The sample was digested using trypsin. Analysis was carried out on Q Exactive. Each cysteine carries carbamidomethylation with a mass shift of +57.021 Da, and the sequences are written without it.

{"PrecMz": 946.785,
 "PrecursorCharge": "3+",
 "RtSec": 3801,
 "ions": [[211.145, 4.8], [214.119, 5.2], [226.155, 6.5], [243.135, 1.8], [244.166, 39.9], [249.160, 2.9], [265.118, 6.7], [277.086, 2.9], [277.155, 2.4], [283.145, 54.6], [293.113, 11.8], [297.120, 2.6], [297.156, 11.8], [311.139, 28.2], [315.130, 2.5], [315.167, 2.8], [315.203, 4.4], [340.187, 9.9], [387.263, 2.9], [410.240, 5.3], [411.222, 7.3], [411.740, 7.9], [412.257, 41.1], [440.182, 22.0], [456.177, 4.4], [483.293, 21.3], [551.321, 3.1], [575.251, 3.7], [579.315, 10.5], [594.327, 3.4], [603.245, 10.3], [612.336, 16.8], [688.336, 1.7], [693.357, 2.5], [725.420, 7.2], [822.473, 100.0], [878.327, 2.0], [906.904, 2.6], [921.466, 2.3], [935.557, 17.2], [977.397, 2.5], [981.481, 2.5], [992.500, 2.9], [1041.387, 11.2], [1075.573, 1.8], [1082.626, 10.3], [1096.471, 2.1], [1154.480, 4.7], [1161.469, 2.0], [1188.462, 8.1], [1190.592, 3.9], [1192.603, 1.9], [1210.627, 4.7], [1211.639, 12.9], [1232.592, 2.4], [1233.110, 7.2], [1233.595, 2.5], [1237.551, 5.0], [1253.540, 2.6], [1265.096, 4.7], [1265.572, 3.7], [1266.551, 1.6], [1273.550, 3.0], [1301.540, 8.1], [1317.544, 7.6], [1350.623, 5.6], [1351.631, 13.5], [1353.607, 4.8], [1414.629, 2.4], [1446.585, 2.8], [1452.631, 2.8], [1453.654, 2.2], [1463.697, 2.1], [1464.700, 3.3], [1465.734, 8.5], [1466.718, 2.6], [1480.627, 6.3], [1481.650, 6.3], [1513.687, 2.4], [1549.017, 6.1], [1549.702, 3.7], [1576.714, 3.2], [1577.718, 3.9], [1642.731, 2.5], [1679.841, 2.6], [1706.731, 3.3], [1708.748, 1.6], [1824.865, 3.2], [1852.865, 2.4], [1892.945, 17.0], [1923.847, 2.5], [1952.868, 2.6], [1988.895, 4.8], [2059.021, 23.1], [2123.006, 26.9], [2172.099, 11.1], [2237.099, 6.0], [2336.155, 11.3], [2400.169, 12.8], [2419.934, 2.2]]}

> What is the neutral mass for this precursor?
Neutral mass = 3 × (m/z − 1.00728) = 2837.333 Da.

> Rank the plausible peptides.
1. FYEYIYDRDSQM(+15.99)EFLPIEAPAPK	firm, 99%

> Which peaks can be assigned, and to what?
ion	m/z
y8	822.47
a2	283.15
y4	412.26
y2	244.17
b2	311.14
y18	2123.01
y18-CH4SO	2059.02
b3	440.18
y5	483.29
y9	935.56
y6	612.34
internal YE	293.11
y19-CH4SO	2172.10
internal PIEAPA	579.32
b4	603.25
y10	1082.63
internal PIE	340.19
y8 2+	411.74
internal PIEA	411.22
y7	725.42
internal YE-CO	265.12
y2-H2O	226.16
b11	1480.63
internal LP	211.15
y3	315.20
internal YEY	456.18
a4	575.25
y6-H2O	594.33
internal M(+15.99)E	277.09
internal YI-CO	249.16
b15-CH4SO	1952.87
internal YI	277.16
internal IE	243.14
Apparently also in the isolation window: EANIEIILVDHNEQTQAVEGVENFK (3+), giving b3 315.13, y6 693.36, y8 921.47, y9 992.50